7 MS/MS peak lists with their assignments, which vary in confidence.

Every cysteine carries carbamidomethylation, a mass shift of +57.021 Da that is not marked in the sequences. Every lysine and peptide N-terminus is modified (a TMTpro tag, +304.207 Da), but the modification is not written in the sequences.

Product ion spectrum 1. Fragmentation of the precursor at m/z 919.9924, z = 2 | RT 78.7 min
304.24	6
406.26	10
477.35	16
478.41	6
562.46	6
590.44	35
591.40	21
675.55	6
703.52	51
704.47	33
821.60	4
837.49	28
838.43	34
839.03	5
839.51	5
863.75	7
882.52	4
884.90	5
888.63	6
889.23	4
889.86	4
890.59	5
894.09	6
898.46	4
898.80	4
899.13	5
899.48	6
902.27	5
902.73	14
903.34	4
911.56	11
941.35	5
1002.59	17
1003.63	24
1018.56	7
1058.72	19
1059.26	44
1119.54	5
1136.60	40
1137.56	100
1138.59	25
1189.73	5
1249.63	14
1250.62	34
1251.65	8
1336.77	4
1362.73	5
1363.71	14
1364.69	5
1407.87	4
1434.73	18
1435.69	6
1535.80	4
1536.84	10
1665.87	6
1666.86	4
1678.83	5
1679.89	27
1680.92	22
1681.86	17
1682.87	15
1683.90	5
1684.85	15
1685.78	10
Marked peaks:
b4 703.52
y10 1136.60
b3 590.44
y7 837.49
b7 1002.59
b2 477.35
y11 1249.63
b1 406.26
b2 iso1 478.41
a3 562.46
a4 675.55
y2 304.24
y12 1362.73
y10-NH3 1119.54
b12 1535.80
Hits:
#1 TALLPSDSVFAEER [90%]
Molecular formula: C75[13C]7H132N18[15N]2O27; Precursor mass error: -2.4 ppm; Observed mass: 1837.970 Da

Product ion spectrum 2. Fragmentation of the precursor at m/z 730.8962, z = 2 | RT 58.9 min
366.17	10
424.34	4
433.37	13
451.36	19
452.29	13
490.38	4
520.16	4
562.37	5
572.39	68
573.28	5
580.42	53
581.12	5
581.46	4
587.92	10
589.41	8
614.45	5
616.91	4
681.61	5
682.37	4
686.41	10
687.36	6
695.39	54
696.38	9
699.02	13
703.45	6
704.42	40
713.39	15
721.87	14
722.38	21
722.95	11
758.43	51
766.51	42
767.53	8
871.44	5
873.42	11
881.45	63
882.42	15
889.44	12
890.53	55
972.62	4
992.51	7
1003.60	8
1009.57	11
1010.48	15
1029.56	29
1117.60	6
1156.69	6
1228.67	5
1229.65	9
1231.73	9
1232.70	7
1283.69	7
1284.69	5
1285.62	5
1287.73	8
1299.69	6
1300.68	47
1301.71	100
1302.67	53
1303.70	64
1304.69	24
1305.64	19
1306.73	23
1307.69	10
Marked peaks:
y5 881.45
y3 or b3 695.39
y2 580.42
y4 766.51
y1 451.36
b6 1010.48
y5 iso1 882.42
precursor-H2O++ 721.87
b1 452.29
y1-H2O 433.37
y6 1009.57
y4 iso1 767.53
a1 424.34
Hits:
#1 FQDADEK [99%]
Molecular formula: C52[13C]14H103N11[15N]4O21; Precursor mass error: -1.7 ppm; Observed mass: 1459.778 Da

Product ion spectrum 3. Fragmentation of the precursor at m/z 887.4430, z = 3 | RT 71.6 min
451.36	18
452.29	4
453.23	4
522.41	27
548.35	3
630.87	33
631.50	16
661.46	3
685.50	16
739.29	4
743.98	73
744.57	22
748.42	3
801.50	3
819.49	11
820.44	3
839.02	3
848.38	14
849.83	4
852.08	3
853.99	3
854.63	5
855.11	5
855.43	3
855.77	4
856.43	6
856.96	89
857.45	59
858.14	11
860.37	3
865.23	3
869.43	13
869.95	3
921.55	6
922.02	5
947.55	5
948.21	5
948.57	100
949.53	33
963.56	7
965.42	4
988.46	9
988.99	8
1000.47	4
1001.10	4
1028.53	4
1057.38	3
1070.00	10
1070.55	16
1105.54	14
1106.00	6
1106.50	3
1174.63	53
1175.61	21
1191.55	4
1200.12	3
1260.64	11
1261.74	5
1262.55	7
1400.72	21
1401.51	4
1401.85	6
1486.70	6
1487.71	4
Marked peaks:
b7 948.57
y12++ 856.96
y10++ 743.98
b9 1174.63
b7 iso1 949.53
y8++ 630.87
y2 522.41
b11 1400.72
b9 iso1 1175.61
y1 451.36
y3 685.50
b18++ 1105.54
b6 819.49
y8 1260.64
b17++ 1070.00
b16++ 988.46
y5 963.56
y10 1486.70
y13++ 921.55
y8 iso1 1261.74
y1 iso1 452.29
y15++ 1000.47
y10 iso1 1487.71
b5 748.42
b6 iso1 820.44
b6-H2O 801.50
b4 661.46
Hits:
#1 VAGESAEPEPEPEADYYAK [99%]
Molecular formula: C106[13C]14H180N22[15N]4O41; Precursor mass error: -3.0 ppm; Observed mass: 2659.307 Da

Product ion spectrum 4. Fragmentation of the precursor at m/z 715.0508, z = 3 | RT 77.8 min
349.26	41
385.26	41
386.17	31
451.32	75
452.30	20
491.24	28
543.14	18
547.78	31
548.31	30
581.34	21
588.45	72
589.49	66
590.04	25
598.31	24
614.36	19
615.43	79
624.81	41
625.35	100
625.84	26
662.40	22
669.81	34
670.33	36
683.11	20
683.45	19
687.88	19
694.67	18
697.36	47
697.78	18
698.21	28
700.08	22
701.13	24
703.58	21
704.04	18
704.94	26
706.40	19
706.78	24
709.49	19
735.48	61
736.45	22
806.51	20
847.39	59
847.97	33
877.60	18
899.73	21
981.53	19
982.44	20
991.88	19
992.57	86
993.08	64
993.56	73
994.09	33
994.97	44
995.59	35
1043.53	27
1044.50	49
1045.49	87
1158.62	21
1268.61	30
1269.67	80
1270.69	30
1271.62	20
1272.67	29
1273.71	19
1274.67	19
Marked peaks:
y1 451.32
y2 588.45
y3 735.48
b13++ 847.39
b9-H2O++ 624.81
b10++ 669.81
b7++ 547.78
b2 491.24
b11++ 704.94
b8++ 598.31
y3 iso1 736.45
y1 iso1 452.30
y4 806.51
b6 981.53
y5 877.60
Hits:
#1 EGDFNNLTAAAFHK [90%]
Molecular formula: C84[13C]14H149N21[15N]4O28; Precursor mass error: -2.3 ppm; Observed mass: 2142.131 Da

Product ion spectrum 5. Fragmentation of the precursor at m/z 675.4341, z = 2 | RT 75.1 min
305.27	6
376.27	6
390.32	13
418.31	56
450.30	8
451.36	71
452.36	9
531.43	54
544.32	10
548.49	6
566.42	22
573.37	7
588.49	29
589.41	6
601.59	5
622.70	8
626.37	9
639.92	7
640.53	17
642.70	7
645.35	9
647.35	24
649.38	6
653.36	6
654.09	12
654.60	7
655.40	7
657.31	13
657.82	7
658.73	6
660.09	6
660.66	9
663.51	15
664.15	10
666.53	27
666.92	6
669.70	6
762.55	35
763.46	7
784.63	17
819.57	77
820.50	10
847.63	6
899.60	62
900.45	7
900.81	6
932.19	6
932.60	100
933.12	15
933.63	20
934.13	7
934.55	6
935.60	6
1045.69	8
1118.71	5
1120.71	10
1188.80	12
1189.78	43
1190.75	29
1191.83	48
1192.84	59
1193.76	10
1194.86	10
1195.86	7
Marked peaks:
y6 932.60
y5 819.57
y1 451.36
b6 899.60
b1 418.31
b2 531.43
y4 762.55
b3 588.49
precursor-H2O++ 666.53
y2 566.42
b5 784.63
a1 390.32
y5 iso1 820.50
y1 iso1 452.36
y4 iso1 763.46
b6 iso1 900.45
b3 iso1 589.41
y2-H2O 548.49
Hits:
#1 LLGPVDK [95%]
Molecular formula: C50[13C]14H110N10[15N]4O16; Precursor mass error: -2.9 ppm; Observed mass: 1348.854 Da

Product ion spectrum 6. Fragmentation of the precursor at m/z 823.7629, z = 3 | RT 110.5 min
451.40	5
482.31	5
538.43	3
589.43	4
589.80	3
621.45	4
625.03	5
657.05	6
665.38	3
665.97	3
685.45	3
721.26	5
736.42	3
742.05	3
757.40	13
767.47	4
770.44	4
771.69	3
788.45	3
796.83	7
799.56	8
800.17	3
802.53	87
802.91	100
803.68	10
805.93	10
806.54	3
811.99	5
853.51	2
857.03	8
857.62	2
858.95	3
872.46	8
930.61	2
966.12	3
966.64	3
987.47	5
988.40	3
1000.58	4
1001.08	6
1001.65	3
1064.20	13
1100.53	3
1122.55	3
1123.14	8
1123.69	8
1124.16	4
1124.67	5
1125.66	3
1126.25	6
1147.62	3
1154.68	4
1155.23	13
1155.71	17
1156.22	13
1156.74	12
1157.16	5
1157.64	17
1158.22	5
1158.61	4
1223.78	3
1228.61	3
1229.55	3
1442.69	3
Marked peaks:
y10 1157.64
y6 757.40
y7 872.46
b9++ 799.56
b10++ 857.03
y8 987.47
y11 1228.61
y8 iso1 988.40
b8++ 742.05
b5-H2O 1223.78
y11 iso1 1229.55
y9 1100.53
Hits:
#1 KLLM[+15.9949]MAGIDDCYTSAR [45%]
#2 KLLMM[+15.9949]AGIDDCYTSAR [40%]
Positional isomers that this scan does not fully resolve.
Observed mass: 2468.267 Da

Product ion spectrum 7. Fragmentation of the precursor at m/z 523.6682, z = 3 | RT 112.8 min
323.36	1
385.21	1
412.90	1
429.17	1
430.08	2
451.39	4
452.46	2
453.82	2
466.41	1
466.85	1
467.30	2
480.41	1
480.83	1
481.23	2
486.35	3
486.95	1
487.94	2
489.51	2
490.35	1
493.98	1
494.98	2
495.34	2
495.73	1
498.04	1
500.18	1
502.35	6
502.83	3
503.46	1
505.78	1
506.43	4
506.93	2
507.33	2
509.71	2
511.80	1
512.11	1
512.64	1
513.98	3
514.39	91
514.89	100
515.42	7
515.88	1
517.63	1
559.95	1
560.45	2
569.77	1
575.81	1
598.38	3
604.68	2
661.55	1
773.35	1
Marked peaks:
y1 451.39
y4++ 430.08
Hits:
#1 HRLLFFK [90%]
Molecular formula: C64[13C]14H123N15[15N]4O14; Precursor mass error: -1.3 ppm; Observed mass: 1567.983 Da

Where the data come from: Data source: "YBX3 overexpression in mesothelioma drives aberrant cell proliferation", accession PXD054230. Biological source: Homo sapiens. The digest was prepared with trypsin. Instrument and fragmentation method: Orbitrap Fusion Lumos, CID. MS2 resolution: low (0.5 m/z tolerance).